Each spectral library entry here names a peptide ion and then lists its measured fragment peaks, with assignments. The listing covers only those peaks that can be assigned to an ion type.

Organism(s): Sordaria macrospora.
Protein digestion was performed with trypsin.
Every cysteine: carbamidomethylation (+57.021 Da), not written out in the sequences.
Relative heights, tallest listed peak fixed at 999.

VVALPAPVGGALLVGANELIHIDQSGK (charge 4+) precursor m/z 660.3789
m/z 197.129 (I 75) (internal PV)
m/z 199.144 (I 466) (b2)
m/z 270.181 (I 624) (b3)
m/z 284.196 (I 56) (internal VAL)
m/z 291.163 (I 66) (y3)
m/z 353.215 (I 41) (internal ALPA)
m/z 355.271 (I 117) (a4)
m/z 365.219 (I 66) (internal PAPV)
m/z 382.205 (I 61) (internal PVGGA)
m/z 383.265 (I 154) (b4)
m/z 419.223 (I 65) (y4)
m/z 534.250 (I 170) (y5)
m/z 551.357 (I 71) (b6)
m/z 627.319 (I 46) (y11^2+)
m/z 647.334 (I 142) (y6)
m/z 784.395 (I 599) (y7)
m/z 861.516 (I 49) (b10)
m/z 897.470 (I 317) (y8)
m/z 932.552 (I 241) (b11)
m/z 1010.547 (I 75) (y9)
m/z 1045.630 (I 92) (b12)
m/z 1122.584 (I 44) (y10-NH3)
m/z 1253.632 (I 49) (y11)
m/z 1381.686 (I 999) (y13)
m/z 1480.763 (I 225) (y14)
Confidence in the match: 0.99